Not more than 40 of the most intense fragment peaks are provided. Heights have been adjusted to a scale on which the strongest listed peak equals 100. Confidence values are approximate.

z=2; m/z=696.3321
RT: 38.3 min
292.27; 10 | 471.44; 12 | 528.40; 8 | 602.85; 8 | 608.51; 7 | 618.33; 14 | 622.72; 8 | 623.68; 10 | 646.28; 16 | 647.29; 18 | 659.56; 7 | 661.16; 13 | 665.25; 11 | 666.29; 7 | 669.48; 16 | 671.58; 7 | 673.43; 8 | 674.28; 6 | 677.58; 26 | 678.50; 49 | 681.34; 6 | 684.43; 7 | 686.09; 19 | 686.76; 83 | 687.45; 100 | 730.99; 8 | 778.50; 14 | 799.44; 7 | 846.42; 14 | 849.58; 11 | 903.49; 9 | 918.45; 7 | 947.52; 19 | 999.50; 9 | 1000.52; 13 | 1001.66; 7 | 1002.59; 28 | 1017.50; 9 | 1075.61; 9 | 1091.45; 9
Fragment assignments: {"471.44": "y4", "608.51": "y11-H2O(2+)", "618.33": "y5", "687.45": "parent-H2O(2+)", "846.42": "y7", "903.49": "b9-H2O", "947.52": "y8", "1075.61": "y9"}
Possible sequences:
  TGGTQTDLFTC(cam)GK(+6), confident, 99%
Modified residues: carbamidomethylation on C11 and a heavy SILAC label on K13
Elemental formula: C51[13C]6H92N16O22S
Cleavages seen: 5 of 12
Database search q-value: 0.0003
From protein: Transcription elongation factor A protein 1 (Tcea1, P10711)
Protein positions: 253-265
Order not fixed by the main ion series: T1-T4, D7-L8, T10-K13

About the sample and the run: The specimen is from Mus musculus. Sample details: strain: TtT/GF; material: cultured cells; silac mix: vehicle (light) and SB431542 TGFβ receptor I inhibitor (heavy); fraction: fraction 11. Digestion protease: trypsin. Source instrument: LTQ Orbitrap. MS2 resolution: low (0.5 m/z tolerance).